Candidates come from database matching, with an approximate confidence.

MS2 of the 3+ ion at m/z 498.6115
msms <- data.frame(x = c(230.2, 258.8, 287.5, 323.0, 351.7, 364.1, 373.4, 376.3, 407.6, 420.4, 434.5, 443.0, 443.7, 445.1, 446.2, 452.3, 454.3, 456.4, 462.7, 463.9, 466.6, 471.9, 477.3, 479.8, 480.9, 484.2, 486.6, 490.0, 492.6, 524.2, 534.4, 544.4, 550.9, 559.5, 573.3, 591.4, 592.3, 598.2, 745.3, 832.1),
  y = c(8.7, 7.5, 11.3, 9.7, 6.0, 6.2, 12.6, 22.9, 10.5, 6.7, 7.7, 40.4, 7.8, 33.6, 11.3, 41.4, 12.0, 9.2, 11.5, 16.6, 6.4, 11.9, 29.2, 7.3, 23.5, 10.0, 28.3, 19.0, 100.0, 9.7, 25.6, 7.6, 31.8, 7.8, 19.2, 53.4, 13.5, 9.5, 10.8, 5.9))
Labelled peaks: {"492.6": "precursor-H2O(3+)", "591.4": "y4", "452.3": "b6(2+)", "550.9": "b9-H2O(2+)", "477.3": "y2", "534.4": "y3", "480.9": "b7(2+)", "376.3": "y1", "573.3": "y4-H2O", "592.3": "y4 13C", "373.4": "b4(2+)", "471.9": "b7-H2O(2+)", "745.3": "b4"}
Matches:
- K[+229.1629]EEESAGGTK[+229.1629] (prob. 50%)
- [+229.1629]-KEEESAGGTK[+229.1629] (prob. 35%)
Same sequence; the site is what is uncertain.
Protein match: NEDD8-conjugating enzyme Ubc12 (UBE2M, P61081)
Location: 12-21
Taxon: Homo sapiens

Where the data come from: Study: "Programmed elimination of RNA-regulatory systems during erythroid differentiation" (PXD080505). Species in the dataset: Homo sapiens and Mus musculus. Conditions of this sample: material: sorted blood reticulocytes; method: TMT multiplexed, SPS-MS3 with FAIMS; fraction: BPRP fraction 05. Digestion of the proteins employed trypsin. These are CID spectra. MS2 resolution: low (0.5 m/z tolerance).